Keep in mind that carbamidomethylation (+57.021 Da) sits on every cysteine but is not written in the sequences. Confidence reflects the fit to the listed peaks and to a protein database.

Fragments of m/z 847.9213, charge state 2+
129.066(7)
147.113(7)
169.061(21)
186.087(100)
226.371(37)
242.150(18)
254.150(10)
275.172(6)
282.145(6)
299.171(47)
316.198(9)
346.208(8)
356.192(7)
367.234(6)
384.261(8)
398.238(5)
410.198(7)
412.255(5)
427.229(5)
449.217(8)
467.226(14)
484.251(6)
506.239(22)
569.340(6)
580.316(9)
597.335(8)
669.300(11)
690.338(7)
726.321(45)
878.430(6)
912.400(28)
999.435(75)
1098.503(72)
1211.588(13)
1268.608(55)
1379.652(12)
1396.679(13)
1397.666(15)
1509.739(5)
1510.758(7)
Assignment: QLQGIVSWGYGCAQK (0.55) / QLGQIVSWGYGCAQK (0.40)
These differ by one swap of neighbours.
Assigned peaks under the best match: 147.113 = y1 | 242.150 = b2 | 275.172 = y2 | 299.171 = internal LQG | 346.208 = y3 | 398.238 = internal QGIV | 412.255 = internal LQGI | 427.229 = b4 | 506.239 = y4 | 726.321 = y6 | 1268.608 = y11

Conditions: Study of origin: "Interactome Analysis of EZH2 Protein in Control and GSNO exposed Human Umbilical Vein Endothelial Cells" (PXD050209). The sample material stems from Homo sapiens. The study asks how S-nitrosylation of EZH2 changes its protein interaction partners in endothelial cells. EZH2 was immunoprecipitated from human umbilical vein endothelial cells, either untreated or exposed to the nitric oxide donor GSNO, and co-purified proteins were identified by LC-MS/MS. Protease used: trypsin. Acquired on Orbitrap Exploris 240 with HCD.